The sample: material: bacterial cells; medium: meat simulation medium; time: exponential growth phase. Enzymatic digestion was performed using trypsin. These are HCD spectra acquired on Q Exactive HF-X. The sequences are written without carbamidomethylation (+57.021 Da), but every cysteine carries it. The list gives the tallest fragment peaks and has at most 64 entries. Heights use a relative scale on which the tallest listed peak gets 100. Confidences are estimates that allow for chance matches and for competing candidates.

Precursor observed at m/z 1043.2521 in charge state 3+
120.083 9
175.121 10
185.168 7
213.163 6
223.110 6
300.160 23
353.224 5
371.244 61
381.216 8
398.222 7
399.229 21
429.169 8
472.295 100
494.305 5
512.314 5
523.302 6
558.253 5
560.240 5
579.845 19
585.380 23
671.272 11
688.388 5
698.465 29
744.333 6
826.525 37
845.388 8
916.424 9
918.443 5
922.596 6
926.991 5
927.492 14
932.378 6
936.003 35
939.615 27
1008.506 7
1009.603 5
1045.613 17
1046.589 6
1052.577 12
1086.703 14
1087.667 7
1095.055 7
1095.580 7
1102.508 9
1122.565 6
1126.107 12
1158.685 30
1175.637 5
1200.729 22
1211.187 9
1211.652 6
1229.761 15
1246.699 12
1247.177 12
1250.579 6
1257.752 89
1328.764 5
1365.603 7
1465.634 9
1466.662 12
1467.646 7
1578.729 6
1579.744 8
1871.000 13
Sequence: FTSPVRPFILVPSEDNQNFIQLITPVR
P(correct): 99%
Modifications: none | Precursor error: +15.3 ppm | Intensity explained: 63% | Bonds covered: 12 of 26 | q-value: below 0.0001 | Order not shown by the fragments: F1-R6, P7-I9, P12-Q17, N18-F19, P25-V26
Peak annotations: 472.295 y4, 1257.752 b11, 371.244 y3, 826.525 y7, 936.003 y16++, 1158.685 b10, 698.465 y6, 939.615 y8, 585.380 y5, 1200.729 y10, 579.845 b10++, 1229.761 a11, 927.492 y16-NH3++, 1871.000 y16, 671.272 internal-PSEDNQ, 175.121 y1, 120.083 Imm-F, 429.169 internal-PSED, 185.168 internal-LV-CO, 213.163 internal-LV, 523.302 b9++, 688.388 b6, 926.991 y16-H2O++